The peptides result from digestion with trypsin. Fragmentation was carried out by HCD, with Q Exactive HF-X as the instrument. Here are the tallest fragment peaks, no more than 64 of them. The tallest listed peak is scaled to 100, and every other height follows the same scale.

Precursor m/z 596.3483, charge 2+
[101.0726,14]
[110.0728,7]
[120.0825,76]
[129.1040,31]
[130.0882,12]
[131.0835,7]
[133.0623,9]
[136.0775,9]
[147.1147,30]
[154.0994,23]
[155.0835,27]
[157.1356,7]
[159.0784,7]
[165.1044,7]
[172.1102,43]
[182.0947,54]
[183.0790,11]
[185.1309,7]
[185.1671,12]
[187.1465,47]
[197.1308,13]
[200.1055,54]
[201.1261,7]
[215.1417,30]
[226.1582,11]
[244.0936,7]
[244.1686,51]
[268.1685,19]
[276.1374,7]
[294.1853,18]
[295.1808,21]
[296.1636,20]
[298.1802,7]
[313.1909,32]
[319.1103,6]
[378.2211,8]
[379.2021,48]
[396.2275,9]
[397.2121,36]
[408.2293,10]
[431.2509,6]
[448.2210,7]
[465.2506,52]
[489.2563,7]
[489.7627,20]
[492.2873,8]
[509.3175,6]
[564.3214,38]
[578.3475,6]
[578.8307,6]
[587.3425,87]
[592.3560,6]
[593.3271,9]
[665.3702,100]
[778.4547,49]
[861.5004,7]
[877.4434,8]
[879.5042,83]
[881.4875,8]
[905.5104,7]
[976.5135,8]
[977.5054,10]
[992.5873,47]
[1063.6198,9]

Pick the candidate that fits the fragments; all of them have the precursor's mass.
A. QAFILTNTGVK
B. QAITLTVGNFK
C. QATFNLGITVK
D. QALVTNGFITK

Candidate B. Ion types: b and y; matched: 4 for A, 12 for B, 5 for C and 6 for D.

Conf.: very strong, 99%
Identified fragments: {"y1": 147.1147, "y2": 294.1853, "y3": 408.2293, "y4": 465.2506, "y5": 564.3214, "y6": 665.3702, "y7": 778.4547, "y8": 879.5042, "y9": 992.5873, "y10": 1063.6198, "b2": 200.1055, "b3": 313.1909, "y1-H2O": 129.1040, "y1-NH3": 130.0882, "y4-NH3": 448.2210, "y8-H2O": 861.5004, "y8-H2O^2+": 431.2509, "b2-H2O": 182.0947, "b2-NH3": 183.0790, "b3-H2O": 295.1808, "b3-NH3": 296.1636, "b4-H2O": 396.2275, "b4-NH3": 397.2121, "b5-H2O": 509.3175, "b9-NH3": 881.4875, "a1": 101.0726, "a2": 172.1102, "parent-H2O^2+": 587.3425, "internal AI-CO": 157.1356, "internal AI": 185.1309, "internal IT-CO": 187.1465, "internal IT-H2O": 197.1308, "internal TV": 201.1261, "internal IT": 215.1417, "imm(F)": 120.0825}